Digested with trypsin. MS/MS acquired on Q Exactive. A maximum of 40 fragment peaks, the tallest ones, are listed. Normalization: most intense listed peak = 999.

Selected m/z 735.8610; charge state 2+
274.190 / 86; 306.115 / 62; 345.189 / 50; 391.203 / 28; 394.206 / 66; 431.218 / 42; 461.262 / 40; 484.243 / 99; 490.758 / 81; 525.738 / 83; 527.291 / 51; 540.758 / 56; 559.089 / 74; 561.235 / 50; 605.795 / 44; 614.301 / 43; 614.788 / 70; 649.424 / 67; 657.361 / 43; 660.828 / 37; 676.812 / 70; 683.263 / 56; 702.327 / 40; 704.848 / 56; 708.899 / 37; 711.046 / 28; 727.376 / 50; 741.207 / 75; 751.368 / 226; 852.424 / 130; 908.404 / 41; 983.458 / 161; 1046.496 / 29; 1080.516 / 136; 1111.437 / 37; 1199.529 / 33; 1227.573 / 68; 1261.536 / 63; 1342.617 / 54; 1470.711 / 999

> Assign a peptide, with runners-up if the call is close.
KDFPMTGYQEVR (99%)

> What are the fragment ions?
1470.71 -> p, 751.37 -> y6, 983.46 -> y8, 1080.52 -> y9, 852.42 -> y7, 274.19 -> y2, 525.74 -> b9-H2O(2+), 1227.57 -> y10, 540.76 -> y9(2+), 1342.62 -> y11, 614.30 -> y10(2+), 702.33 -> b6-H2O, 391.20 -> b3

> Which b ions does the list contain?
b3.

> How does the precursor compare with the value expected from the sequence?
With a calculated m/z of 735.8559, the error comes to +6.9 ppm.